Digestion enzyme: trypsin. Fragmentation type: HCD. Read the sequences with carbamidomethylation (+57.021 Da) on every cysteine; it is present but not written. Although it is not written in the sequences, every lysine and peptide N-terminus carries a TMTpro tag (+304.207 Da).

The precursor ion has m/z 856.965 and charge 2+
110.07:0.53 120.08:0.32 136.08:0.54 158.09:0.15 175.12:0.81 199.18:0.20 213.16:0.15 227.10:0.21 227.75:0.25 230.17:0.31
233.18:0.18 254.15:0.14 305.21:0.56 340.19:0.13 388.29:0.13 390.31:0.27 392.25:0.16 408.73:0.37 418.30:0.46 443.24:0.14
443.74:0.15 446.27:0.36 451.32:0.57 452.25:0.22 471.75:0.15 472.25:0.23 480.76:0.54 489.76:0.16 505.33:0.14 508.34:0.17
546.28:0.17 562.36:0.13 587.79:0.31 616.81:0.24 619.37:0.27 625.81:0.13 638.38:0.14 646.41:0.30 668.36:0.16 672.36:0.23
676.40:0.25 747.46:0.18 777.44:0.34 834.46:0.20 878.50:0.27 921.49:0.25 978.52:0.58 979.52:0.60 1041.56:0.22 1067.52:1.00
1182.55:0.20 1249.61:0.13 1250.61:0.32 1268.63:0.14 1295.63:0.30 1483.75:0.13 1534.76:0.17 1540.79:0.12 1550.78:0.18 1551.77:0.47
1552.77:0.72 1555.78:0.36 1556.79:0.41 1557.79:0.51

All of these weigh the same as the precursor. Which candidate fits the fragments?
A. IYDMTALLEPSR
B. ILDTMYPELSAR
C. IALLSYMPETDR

Best fit: B

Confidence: very strong, 99%
Annotated peaks:
- y1 +R, 175.12
- y4 +LSA, 446.27
- y6 +PE, 672.36
- y9 +TMY, 1067.52
- y10 +D, 1182.55
- y11 +L, 1295.63
- b1 +I, 418.30
- b3 +LD, 646.41
- b4 +T, 747.46
- b5 +M, 878.50
- b6 +Y, 1041.56
- y1-NH3, 158.09
- a1, 390.31
- int. PEL, 340.19
- imm Y, 136.08
- intact tag, 305.21